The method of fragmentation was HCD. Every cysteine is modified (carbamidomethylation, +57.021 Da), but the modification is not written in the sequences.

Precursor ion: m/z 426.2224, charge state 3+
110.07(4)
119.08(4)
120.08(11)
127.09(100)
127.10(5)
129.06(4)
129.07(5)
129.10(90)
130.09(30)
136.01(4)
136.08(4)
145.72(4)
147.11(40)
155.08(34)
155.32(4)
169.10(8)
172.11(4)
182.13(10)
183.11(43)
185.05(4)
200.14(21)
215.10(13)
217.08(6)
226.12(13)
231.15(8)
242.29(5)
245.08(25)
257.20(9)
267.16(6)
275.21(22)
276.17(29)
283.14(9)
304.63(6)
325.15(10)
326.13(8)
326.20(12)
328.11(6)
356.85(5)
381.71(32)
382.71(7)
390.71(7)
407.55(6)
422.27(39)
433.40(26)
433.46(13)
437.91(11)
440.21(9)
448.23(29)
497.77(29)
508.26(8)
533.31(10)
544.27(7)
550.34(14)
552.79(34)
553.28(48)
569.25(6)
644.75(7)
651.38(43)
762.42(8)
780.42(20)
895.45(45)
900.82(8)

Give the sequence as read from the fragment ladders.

With m/z 426.2224 and charge 3+, the precursor has a neutral mass of 1275.645 Da.

y ladder (C-terminus first), start = water + proton (19.018):
y1 147.11: +128.09 = K
y2 275.21: +128.10 = K
y3 422.27: +147.06 = F
y4 550.34: +128.07 = Q
y5 651.38: +101.04 = T
y6 780.42: +129.04 = E
y7 895.45: +115.03 = D
Beyond the last y ion, up to the whole peptide (MH+): 381.20 = an open gap

With a proton (1.007) as the starting point, the b ladder from the N-terminus reads:
b2 155.08: +154.07 = possibly G + P
b3 283.14: +128.06 = Q

Joining the ladders at b 283.14 and y 895.45: 99.07 = V

Partial sequence: [154.07]QVDETQFKK.

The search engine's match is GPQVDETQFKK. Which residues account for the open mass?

154.07 = GP (calculated 154.074)
Its calculated mass is 1275.646 Da, and the precursor gives 1275.645.

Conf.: 0.99
Matched peaks: 147.11: y1+ +K | 275.21: y2+ +K | 422.27: y3+ +F | 550.34: y4+ +Q | 651.38: y5+ +T | 326.20: y5++ | 780.42: y6+ +E | 390.71: y6++ | 895.45: y7+ +D | 448.23: y7++ | 497.77: y8++ +V | 155.08: b2+ +GP | 283.14: b3+ +Q | 129.10: y1-H2O+ | 130.09: y1-NH3+ | 257.20: y2-H2O+ | 533.31: y4-NH3+ | 267.16: y4-NH3++ | 762.42: y6-H2O+ | 381.71: y6-H2O++ | 552.79: y9-H2O++ | 553.28: y9-NH3++ | 127.09: a2+ | 215.10: int VD | 217.08: int DE-CO | 226.12: int PQ | 245.08: int DE | 276.17: int FK | 440.21: int PQVD | 569.25: int PQVDE | 120.08: imm. F